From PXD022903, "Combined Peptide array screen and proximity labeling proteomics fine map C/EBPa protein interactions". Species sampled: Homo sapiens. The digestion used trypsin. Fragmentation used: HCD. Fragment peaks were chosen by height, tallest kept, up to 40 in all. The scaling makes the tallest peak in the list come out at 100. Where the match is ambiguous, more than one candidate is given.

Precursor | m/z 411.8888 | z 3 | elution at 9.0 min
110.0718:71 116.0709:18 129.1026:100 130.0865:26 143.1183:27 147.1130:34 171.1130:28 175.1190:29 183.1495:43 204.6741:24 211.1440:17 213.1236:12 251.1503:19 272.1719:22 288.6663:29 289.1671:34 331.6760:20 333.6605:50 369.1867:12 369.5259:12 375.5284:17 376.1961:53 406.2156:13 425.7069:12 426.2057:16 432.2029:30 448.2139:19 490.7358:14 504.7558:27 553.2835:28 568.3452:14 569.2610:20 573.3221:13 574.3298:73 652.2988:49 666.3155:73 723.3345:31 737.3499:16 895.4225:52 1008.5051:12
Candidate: KPLGTAPHC[Carbamidomethyl]PR
Confidence in the match: confident, 99%
Lower-ranked matches: nothing close
Elemental formula: C53H88N18O14S | Explained intensity: 39% | Bond coverage: 9 of 10 | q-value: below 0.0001 | Protein match: BRD4-interacting chromatin-remodeling complex-associated protein (BICRA, Q9NZM4) | Protein's organism: Homo sapiens | Neutral mass: 1232.645 Da
Peaks accounted for: 110.0718 is Imm-H, 175.1190 is y1, 272.1719 is y2, 333.6605 is y5^2, 406.2156 is p-NH3^3, 432.2029 is y3, 448.2139 is y8^2, 504.7558 is y9^2, 553.2835 is y10^2, 568.3452 is b6, 569.2610 is y4, 666.3155 is y5, 737.3499 is y6, 895.4225 is y8, 1008.5051 is y9